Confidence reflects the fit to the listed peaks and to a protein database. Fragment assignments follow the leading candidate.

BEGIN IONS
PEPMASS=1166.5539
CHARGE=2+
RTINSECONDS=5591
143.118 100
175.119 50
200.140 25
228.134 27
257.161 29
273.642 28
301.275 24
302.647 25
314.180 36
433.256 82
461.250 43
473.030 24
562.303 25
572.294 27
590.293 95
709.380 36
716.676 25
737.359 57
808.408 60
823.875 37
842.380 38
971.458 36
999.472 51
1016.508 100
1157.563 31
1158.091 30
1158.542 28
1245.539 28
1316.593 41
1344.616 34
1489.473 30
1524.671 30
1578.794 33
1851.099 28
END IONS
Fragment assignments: 1016.508 [y8]; 590.293 [b6]; 433.256 [a5]; 808.408 [b8]; 737.359 [b7]; 999.472 [y8-NH3]; 175.119 [y1]; 461.250 [b5]; 1316.593 [b12]; 314.180 [b4]; 971.458 [b9]; 1344.616 [y11-NH3]; 1157.563 [precursor-H2O++]; 257.161 [b3]; 1245.539 [y10-NH3]; 228.134 [int. NL]; 200.140 [b2]
Plausible peptides:
1. GK(me)GGFEFAYVMDNLAEERER - 0.85
Modifications: methylation on K2 | Monoisotopic mass: 2331.0954 Da | Precursor error: -0.9 ppm | Measured neutral mass: 2331.093 Da

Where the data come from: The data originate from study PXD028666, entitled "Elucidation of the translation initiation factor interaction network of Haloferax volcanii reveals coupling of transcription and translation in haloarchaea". The biological source of the sample is Haloferax volcanii. Sample details: material: cytoplasmic extract, nickel affinity eluate; extract: His6-tag co-affinity isolation, tryptic digest. The peptides result from digestion with trypsin. Instrument: LTQ Orbitrap Velos, HCD.